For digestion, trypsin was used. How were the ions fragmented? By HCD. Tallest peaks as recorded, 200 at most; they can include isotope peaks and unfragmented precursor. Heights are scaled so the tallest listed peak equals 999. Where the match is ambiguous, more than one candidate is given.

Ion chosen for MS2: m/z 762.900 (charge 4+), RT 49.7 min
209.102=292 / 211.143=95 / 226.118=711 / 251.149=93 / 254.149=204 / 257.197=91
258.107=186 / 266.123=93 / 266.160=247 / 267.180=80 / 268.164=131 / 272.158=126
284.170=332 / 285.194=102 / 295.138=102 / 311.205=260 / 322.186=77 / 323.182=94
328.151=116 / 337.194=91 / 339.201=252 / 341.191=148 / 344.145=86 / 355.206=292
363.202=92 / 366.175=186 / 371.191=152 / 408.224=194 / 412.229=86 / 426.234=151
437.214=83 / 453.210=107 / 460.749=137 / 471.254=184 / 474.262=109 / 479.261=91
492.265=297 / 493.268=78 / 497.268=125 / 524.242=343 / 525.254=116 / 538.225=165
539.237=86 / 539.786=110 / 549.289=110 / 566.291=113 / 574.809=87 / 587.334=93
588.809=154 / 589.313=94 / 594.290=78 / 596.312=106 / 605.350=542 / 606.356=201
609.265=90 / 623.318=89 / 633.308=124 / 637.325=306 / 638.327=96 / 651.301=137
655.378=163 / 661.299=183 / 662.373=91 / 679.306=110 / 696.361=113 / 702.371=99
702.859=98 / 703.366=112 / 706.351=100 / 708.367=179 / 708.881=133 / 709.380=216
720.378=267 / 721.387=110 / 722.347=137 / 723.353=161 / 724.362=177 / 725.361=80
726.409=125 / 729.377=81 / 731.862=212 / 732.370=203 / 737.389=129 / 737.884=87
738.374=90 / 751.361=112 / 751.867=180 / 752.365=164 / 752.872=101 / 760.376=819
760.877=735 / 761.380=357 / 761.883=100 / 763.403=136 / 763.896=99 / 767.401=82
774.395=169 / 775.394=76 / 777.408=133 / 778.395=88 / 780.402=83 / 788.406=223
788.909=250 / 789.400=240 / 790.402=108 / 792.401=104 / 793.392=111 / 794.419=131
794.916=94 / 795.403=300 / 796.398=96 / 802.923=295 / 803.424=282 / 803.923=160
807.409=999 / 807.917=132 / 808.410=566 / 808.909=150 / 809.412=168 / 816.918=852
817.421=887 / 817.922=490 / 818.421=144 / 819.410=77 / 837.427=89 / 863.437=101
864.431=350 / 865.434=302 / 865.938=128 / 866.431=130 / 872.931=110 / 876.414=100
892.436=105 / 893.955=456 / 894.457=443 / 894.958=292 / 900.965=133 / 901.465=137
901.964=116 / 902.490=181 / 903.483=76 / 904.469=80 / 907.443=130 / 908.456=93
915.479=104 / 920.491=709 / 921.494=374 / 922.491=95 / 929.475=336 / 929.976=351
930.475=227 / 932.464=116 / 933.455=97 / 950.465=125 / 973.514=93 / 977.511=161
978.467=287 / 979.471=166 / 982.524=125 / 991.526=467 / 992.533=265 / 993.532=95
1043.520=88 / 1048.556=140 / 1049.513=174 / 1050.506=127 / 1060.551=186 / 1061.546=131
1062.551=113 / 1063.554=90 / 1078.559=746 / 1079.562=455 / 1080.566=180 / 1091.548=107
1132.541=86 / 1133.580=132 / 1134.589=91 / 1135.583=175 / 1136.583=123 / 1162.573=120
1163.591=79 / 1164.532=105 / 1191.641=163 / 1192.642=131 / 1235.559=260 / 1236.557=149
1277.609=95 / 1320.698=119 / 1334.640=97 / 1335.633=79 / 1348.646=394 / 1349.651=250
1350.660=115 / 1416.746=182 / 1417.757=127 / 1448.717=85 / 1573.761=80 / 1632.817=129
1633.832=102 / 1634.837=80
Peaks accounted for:
807.409: y7
817.421: b16²⁺ isotope
816.918: b16²⁺
760.376: b15²⁺
1078.559: y10
760.877: b15²⁺ isotope
226.118: int. PGA
920.491: y8
808.410: y7 isotope
605.350: y5
817.922: b16²⁺ 2nd isotope
991.526: y9
893.955: b18²⁺
1079.562: y10 isotope
894.457: b18²⁺ isotope
921.494: y8 isotope
761.380: b15²⁺ 2nd isotope
929.976: b19²⁺ isotope
929.475: b19²⁺
284.170: y2
492.265: y4
355.206: y3
894.958: b18²⁺ 2nd isotope
209.102: int. HA
720.378: y6
992.533: y9 isotope
339.201: b3-NH3
266.160: y2-H2O
789.400: y7-H2O
930.475: b19²⁺ 2nd isotope
709.380: b7-NH3
254.149: int. ALS-H2O
606.356: y5 isotope
1060.551: y10-H2O
366.175: int. HLD
258.107: int. ADA
471.254: b4
1416.746: y14
902.490: y8-H2O
1080.566: y10 2nd isotope
751.867: b15-NH3²⁺
809.412: y7 2nd isotope
752.365: b15-NH3²⁺ isotope
1191.641: y11
655.378: b6
977.511: b20-NH3²⁺
588.809: b12²⁺
371.191: int. ADAL
426.234: int. PGALS
818.421: b16²⁺ 3rd isotope
460.749: y8²⁺
708.881: y14²⁺
1061.546: y10-H2O isotope
268.164: b2-NH3
1192.642: y11 isotope
1632.817: b16
1417.757: y14 isotope
272.158: int. ALS
982.524: b10
497.268: int. PGALSA
726.409: b7
1062.551: y10-H2O 2nd isotope
703.366: b14²⁺ isotope
721.387: y6 isotope
539.786: y10²⁺
790.402: y7-H2O isotope
453.210: int. SDLH
596.312: b18³⁺
285.194: b2
1633.832: b16 isotope
752.872: b15-NH3²⁺ 2nd isotope
761.883: b15²⁺ 3rd isotope
702.371: y6-H2O
702.859: b14²⁺
993.532: y9 2nd isotope
211.143: int. LP
922.491: y8 2nd isotope
589.313: b12²⁺ isotope
266.123: int. AGH
973.514: y9-H2O
251.149: int. HL
257.197: a2
337.194: y3-H2O
1063.554: y10-H2O 3rd isotope
344.145: int. LDD
437.214: int. DLHA
1634.837: b16 2nd isotope
267.180: b2-H2O
493.268: y4 isotope
322.186: int. LHA
Leading candidate: [+57.0215]-KVADALANAAGHLDDLPGALSALSDLHAHK (medium)
Measured neutral mass: 3047.571 Da